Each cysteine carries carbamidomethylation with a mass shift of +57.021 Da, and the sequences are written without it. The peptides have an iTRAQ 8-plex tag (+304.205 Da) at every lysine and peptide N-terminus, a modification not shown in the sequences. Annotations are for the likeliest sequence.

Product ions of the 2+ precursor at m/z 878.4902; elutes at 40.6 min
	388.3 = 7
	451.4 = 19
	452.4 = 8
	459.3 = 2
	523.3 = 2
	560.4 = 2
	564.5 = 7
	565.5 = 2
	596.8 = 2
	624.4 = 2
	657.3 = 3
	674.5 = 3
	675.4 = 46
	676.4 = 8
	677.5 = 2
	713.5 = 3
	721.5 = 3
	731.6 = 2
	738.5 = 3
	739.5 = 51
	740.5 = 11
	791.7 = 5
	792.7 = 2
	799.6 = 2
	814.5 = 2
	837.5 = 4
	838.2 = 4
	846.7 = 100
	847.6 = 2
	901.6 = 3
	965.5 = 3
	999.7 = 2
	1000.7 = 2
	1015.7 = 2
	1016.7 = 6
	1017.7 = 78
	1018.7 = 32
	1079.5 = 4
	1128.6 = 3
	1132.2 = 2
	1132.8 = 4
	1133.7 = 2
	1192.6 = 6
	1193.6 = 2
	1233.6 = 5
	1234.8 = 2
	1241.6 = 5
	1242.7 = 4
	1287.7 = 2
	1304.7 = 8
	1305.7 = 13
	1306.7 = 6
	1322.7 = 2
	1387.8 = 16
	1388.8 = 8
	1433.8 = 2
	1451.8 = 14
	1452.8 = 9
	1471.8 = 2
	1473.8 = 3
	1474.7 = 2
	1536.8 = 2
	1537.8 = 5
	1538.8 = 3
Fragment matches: 451.4 y1+ +K, 564.5 y2+ +I, 677.5 y3+ +I, 791.7 y4+ +N, 1017.7 y6+ +PE, 1132.8 y7+ +D, 1304.7 y9+ +AT, 523.3 b2+ +M(ox)A, 624.4 b3+ +T, 739.5 b4+ +D, 965.5 b6+ +PE, 1079.5 b7+ +N, 1192.6 b8+ +I, 1305.7 b9+ +I, 999.7 y6-H2O+, 1000.7 y6-NH3+, 721.5 b4-H2O+, 565.5 y2+ M+1, 740.5 b4+ M+1, 792.7 y4+ M+1, 1018.7 y6+ M+1, 1133.7 y7+ M+1, 1193.6 b8+ M+1, 1306.7 b9+ M+1
Peptide call: M(ox)ATDPENIIK
Chance of being right: 99%
Modified residues: oxidation on M1 | Elemental formula: C62[13C]14H130N18[15N]2O24S | Monoisotopic mass: 1754.9698 Da | Mass error: -2.2 ppm | Share of listed intensity explained: 47% | Protein match: Synaptophysin (Syp, P07825) | Order not shown by the fragments: P5-E6

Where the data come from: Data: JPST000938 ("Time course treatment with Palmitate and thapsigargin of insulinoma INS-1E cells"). Organism: Rattus rattus. Experimental condition: material: INS-1E insulinoma cells; strain: INS-1E. Cleavage enzyme: trypsin. MS/MS on LTQ Orbitrap Velos, fragmentation by CID. Fragments were measured at unit resolution, so match them within 0.5 m/z.